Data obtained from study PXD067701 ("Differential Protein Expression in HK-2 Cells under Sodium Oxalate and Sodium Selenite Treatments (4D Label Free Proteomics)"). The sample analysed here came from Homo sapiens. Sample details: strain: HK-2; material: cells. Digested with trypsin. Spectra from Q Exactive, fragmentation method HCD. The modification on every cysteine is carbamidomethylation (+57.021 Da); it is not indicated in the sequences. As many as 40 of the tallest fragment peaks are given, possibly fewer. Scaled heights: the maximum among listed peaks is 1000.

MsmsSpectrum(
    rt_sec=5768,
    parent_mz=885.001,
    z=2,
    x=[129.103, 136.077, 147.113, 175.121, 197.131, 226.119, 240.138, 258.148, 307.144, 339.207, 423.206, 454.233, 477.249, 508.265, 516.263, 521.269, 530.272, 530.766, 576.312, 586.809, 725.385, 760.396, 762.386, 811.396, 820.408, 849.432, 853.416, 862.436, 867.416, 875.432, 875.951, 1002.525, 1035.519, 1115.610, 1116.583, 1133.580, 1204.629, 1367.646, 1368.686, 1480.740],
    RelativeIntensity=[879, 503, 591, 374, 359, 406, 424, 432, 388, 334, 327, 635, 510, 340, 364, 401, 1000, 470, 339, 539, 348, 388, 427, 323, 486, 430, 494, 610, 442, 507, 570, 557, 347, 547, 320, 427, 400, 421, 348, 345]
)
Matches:
  (-17.03)-QKVDSLLENLEKIEK (0.90)
Calculated monoisotopic mass: 1767.9618 Da
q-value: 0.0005
Observed mass: 1767.987 Da
Stretches of unproven order: Q1-K2, S5-L6, L7-E14
What each peak is: 129.10 (y1-H2O), 147.11 (y1), 240.14 (b2), 258.15 (y2-H2O), 339.21 (b3), 454.23 (b4), 1115.61 (y9)
Probable second peptide in the scan: ITHSDVAPTHILYAVNASWVGLCK (3+), giving 307.14 (y2), 477.25 (y4), 849.43 (y7), 1133.58 (y10), 1204.63 (y11)